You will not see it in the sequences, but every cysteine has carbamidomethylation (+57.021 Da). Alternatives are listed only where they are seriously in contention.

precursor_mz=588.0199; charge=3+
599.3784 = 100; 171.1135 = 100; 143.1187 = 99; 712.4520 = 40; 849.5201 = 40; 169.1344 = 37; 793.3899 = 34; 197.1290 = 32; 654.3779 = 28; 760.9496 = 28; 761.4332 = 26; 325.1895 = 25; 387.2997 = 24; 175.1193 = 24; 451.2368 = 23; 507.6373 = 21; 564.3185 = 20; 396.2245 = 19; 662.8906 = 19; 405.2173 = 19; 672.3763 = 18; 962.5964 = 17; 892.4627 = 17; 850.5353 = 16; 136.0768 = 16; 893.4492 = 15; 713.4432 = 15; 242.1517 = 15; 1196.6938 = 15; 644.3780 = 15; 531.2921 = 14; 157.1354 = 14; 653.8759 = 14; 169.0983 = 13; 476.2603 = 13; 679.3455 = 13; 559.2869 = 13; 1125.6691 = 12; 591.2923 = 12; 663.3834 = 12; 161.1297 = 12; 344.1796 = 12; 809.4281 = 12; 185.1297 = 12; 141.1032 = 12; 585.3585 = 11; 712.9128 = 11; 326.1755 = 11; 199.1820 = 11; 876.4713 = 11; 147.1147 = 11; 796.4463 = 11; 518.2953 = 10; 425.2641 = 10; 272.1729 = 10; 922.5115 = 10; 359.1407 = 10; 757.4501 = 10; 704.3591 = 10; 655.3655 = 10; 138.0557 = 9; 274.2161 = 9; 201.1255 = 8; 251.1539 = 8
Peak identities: none made
ID: none found
Neutral mass: 1761.038 Da

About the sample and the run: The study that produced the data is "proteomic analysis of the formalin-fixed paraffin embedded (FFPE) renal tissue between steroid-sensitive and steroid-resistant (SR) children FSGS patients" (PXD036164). This sample is of Homo sapiens origin. FFPE sections deparaffinized (xylene, ethanol series), lysed/reduced/alkylated at 99°C, trypsin digested, C18 desalted; EASY-nLC 1200 C18 75 min gradient on Q Exactive HF-X, DDA, HCD. Sample details: material: kidney biopsy, formalin-fixed paraffin-embedded; clinical group: focal segmental glomerulosclerosis (children). Proteins were digested with trypsin. Fragment ions were generated by HCD.